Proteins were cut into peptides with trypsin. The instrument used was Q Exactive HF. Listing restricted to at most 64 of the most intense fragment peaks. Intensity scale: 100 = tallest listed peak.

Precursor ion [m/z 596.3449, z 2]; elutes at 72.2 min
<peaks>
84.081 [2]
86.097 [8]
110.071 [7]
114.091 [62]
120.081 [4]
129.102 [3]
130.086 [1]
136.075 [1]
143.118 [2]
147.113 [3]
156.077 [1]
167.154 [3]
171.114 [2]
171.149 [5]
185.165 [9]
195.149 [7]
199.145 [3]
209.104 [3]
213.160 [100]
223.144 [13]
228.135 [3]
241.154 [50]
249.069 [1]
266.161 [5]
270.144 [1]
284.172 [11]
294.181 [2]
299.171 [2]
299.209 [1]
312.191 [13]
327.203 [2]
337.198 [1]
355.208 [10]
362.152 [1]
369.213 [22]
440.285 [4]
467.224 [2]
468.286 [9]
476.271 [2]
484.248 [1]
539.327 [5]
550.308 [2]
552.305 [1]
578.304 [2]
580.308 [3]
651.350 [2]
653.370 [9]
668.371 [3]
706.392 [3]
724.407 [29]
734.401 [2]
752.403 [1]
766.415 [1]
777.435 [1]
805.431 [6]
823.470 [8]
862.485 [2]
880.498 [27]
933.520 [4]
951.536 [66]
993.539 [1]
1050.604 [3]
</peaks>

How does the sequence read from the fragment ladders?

The precursor at m/z 596.3449 with charge 2+ has a neutral mass of 1190.675 Da.

The y series goes from the C-terminus, and its starting value is water plus a proton (19.018):
y1 147.113: +128.095 = K
y2 284.172: +137.059 = H
y3 355.208: +71.036 = A
y? 823.470: +468.262 = an unassigned stretch
y? 880.498: +57.028 = G
y? 951.536: +71.038 = A
y? 1050.604: +99.068 = V
Mass difference, last y ion to MH+: 141.08 = V with the terminal +42.01

b ladder from the N-terminus, baseline proton = 1.007:
b? 241.154: +240.147 = an unassigned stretch
b? 312.191: +71.037 = A
b? 369.213: +57.022 = G
b? 468.286: +99.073 = V

Joining the ladders at b 468.286 and y 355.208: 369.20 = an unassigned stretch

Putting the steps together: (+42.01)-VVAGV(369.20 Da)AHK. This is not a full sequence.

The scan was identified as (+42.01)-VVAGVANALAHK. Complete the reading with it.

369.20 = ANAL (calculated 369.201)
Its calculated mass is 1190.677 Da, and the precursor gives 1190.675.

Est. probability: 85%
What each peak is: imm K-NH3 (84.081); imm L/I (86.097); imm H (110.071); a1 (114.091); y1-H2O (129.102); y1-NH3 (130.086); internal-VA-CO (143.118); y1 (147.113); internal-VA (171.114); internal-AH (209.104); a2 (213.160); b2-H2O (223.144); internal-VAG (228.135); b2 (241.154); y2-H2O (266.161); y2 (284.172); b3-H2O (294.181); internal-NAL (299.171); b3 (312.191); internal-VAGV (327.203); y3-H2O (337.198); y3 (355.208); b4 (369.213); a5 (440.285); b5 (468.286); y10++ (476.271); b8-H2O (706.392); y8 (823.470); y9 (880.498); y10 (951.536); y11 (1050.604)